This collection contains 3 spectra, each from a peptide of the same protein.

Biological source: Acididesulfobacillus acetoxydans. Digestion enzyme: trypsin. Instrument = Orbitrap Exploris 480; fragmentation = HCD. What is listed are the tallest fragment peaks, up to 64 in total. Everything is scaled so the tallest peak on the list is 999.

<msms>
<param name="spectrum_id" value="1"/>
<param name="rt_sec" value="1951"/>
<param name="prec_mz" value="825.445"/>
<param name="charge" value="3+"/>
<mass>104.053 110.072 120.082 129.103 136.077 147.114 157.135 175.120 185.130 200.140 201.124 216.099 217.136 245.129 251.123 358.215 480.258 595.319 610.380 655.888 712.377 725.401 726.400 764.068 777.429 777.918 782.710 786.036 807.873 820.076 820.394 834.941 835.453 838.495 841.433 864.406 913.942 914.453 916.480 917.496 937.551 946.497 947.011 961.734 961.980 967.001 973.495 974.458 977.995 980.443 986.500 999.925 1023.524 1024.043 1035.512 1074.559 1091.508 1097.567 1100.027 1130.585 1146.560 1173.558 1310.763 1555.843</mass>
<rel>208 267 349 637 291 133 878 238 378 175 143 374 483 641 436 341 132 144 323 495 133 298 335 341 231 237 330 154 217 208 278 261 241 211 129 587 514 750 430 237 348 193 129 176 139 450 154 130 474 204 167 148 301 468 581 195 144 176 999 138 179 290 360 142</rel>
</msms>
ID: LAPFLTYDQDPYIVIDHGRLK, probability 99%
Peak labels:
  157.14 a2
  129.10 y1-18
  655.89 y11(2+)
  967.00 y16(2+)
  916.48 y15(2+)
  185.13 b2
  1310.76 y11
  120.08 immonium F
  937.55 y8
  358.22 int(PFL)
  764.07 y19(3+)
  610.38 y5
  1023.52 y17(2+)
  725.40 y6
  136.08 immonium Y
  110.07 immonium H
  834.94 y14(2+)
  777.43 y13(2+)
  838.50 y7
  1146.56 b10-18
  200.14 y3-17(2+)
  147.11 y1

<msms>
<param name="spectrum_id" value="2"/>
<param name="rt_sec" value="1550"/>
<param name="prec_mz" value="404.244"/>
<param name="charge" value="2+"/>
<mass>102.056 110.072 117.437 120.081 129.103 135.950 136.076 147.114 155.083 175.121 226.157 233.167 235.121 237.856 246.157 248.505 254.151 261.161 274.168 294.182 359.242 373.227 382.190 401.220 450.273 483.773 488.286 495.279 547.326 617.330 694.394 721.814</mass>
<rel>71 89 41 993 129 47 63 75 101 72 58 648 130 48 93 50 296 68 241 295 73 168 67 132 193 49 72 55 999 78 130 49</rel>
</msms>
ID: IFPGVFK, probability 99%
Peak labels:
  547.33 y5
  120.08 immonium F
  233.17 a2
  254.15 int(PGV)
  294.18 y2
  274.17 y5(2+)
  450.27 y4
  401.22 int(FPGV)
  694.39 y6
  129.10 y1-18
  155.08 int(PG)
  147.11 y1
  261.16 b2

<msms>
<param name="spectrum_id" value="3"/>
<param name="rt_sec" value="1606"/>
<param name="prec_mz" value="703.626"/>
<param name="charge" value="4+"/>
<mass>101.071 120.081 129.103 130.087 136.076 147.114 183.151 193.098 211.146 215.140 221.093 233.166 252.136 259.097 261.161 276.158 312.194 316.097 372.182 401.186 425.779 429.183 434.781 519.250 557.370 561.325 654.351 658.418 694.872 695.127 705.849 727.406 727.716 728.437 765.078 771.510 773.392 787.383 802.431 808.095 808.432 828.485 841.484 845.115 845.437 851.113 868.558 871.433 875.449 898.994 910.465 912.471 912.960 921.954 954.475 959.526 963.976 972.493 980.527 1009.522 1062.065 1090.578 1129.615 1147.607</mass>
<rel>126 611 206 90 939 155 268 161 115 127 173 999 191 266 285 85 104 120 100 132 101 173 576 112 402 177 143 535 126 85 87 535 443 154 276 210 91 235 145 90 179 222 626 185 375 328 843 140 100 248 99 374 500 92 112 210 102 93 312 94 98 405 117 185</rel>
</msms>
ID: YGYGLDKIKEENYPATTPITPTVLK, probability 90%
Peak labels:
  136.08 immonium Y
  868.56 y8
  434.78 y8(2+)
  658.42 y6
  912.96 b16-18(2+)
  557.37 y5
  787.38 b13(2+)
  771.51 y7
  129.10 y1-18
  221.09 b2
  193.10 a2
  147.11 y1
  871.43 b15(2+)
  1129.62 y20(2+)
  312.19 int(TPI)
  963.98 b17-17(2+)
  425.78 y8-18(2+)
  910.47 b8
  921.95 b16(2+)
  130.09 y1-17
  705.85 b12(2+)

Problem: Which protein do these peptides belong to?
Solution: UPF0182 protein DEACI_2539 (DEACI_2539, A0A8S0W8K1).

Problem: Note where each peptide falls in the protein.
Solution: YGYGLDKIKEENYPATTPITPTVLK (330-354), LAPFLTYDQDPYIVIDHGRLK (555-575), IFPGVFK (634-640).

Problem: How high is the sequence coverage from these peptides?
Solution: They account for 53 of the protein's 953 residues (6%).